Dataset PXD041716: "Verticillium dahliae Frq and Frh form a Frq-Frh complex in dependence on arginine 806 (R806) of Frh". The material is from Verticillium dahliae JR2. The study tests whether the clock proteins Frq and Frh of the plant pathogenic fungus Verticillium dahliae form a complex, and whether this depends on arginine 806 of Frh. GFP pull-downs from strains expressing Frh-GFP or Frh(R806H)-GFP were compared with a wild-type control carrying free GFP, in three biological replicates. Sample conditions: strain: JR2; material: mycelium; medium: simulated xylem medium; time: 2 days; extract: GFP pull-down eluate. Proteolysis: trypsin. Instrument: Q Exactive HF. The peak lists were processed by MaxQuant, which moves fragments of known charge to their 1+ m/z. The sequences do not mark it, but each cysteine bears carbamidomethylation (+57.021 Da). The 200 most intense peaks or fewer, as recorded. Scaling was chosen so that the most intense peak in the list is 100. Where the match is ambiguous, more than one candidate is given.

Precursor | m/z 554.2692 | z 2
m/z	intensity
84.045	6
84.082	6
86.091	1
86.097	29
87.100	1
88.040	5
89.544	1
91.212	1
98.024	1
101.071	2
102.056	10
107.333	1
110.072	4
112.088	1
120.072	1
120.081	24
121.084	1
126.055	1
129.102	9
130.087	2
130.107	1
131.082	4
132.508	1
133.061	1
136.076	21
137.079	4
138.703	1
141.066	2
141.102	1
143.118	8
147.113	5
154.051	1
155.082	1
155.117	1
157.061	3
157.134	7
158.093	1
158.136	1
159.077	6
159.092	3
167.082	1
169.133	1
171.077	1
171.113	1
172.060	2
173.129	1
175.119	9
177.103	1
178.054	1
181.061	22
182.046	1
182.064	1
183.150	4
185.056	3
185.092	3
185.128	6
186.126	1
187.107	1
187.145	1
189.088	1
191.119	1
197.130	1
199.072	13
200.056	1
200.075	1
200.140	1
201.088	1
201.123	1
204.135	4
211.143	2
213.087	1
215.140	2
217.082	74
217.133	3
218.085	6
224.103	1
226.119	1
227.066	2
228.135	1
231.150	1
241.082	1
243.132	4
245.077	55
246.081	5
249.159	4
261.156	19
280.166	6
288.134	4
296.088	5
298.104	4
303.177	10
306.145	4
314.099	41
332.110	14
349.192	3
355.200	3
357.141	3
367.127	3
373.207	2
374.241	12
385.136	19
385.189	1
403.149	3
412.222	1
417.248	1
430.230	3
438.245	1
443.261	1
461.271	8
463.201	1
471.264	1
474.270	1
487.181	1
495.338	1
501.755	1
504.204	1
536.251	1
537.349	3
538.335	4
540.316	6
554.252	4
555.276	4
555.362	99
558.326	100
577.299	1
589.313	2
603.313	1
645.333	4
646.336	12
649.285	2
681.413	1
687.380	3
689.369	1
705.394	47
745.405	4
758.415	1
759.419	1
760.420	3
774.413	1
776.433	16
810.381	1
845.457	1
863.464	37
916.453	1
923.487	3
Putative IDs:
1) DESAFPSLGGK: 0.99
Modified residues: none | Elemental formula: C48H74N12O18 | Theoretical neutral mass: 1106.5244 Da | Precursor error: -0.5 ppm | Organism: Verticillium dahliae | Observed mass: 1106.524 Da | Order not shown by the fragments: D1-E2
Marked peaks:
  84.05 immonium E-H2O
  84.08 immonium K-NH3
  86.10 immonium L/I
  87.10 immonium L/I iso1
  88.04 a1
  102.06 immonium E
  120.08 immonium F
  121.08 immonium F iso1
  129.10 y1-H2O
  130.09 y1-NH3
  130.11 y1-H2O iso1
  131.08 SA-CO internal
  141.07 SA-H2O internal
  143.12 LG-CO internal
  147.11 y1
  159.08 SA internal
  167.08 PS-H2O internal
  171.11 LG internal
  173.13 SL-CO internal
  185.09 PS internal
  186.13 y2-H2O
  187.11 y2-NH3
  201.12 SL internal
  204.14 y2
  217.08 a2
  218.09 a2 iso1
  227.07 b2-H2O
  228.14 LGG internal
  245.08 b2
  246.08 b2 iso1
  261.16 y3
  288.13 SAF-H2O internal
  306.15 SAF internal
  314.10 b3-H2O
  332.11 b3
  355.20 PSLG internal
  374.24 y4
  385.14 b4-H2O
  403.15 b4
  412.22 PSLGG internal
  443.26 y5-H2O
  461.27 y5
  540.32 y6-H2O
  558.33 y6
  687.38 y7-H2O
  705.39 y7
  758.42 y8-H2O
  776.43 y8
  845.46 y9-H2O
  863.46 y9